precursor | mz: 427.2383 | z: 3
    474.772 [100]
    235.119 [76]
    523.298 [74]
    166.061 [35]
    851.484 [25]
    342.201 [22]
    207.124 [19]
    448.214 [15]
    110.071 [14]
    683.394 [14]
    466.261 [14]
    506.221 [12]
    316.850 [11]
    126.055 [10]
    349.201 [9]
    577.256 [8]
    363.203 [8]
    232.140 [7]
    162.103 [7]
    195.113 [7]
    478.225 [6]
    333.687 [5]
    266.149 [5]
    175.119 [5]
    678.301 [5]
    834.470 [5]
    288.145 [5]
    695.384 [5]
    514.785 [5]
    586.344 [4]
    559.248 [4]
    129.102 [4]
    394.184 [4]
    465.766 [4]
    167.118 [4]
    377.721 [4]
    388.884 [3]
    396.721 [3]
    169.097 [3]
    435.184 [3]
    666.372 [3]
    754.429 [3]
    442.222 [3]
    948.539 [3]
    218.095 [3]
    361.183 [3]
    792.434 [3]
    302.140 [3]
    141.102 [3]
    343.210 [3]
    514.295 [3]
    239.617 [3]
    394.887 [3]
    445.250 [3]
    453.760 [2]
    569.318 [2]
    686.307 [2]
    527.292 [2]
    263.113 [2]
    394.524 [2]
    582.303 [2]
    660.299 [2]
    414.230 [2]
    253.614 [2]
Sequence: PHPPPAPPARSR
Confidence in the match: 0.99
Next best: none
Modified residues: none
Monoisotopic mass: 1278.6945 Da
Precursor mass error: -1.1 ppm
Explained intensity: 71%
Bond coverage: 8 of 11
Observed mass: 1278.693 Da
Order taken from the database: P8-S11
Fragment annotation:
| m/z | ion |
|---|---|
| 110.071 | imm H |
| 141.102 | internal-PA-CO |
| 167.118 | internal-PP-CO |
| 169.097 | internal-PA |
| 175.119 | y1 |
| 195.113 | internal-PP |
| 207.124 | a2 |
| 235.119 | b2 |
| 266.149 | internal-PPA |
| 316.850 | y9 3+ |
| 333.687 | y6-NH3 2+ |
| 342.201 | y6 2+ |
| 349.201 | y10 3+ |
| 363.203 | internal-PPPA |
| 377.721 | y7 2+ |
| 394.887 | y11 3+ |
| 465.766 | y9-H2O 2+ |
| 466.261 | y9-NH3 2+ |
| 474.772 | y9 2+ |
| 514.295 | y10-H2O 2+ |
| 514.785 | y10-NH3 2+ |
| 523.298 | y10 2+ |
| 569.318 | y5-NH3 |
| 586.344 | y5 |
| 666.372 | y6-NH3 |
| 683.394 | y6 |
| 754.429 | y7 |
| 851.484 | y8 |
| 948.539 | y9 |

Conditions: Recorded for this sample: run type: standard. These are HCD spectra. The peptides are synthetic standards.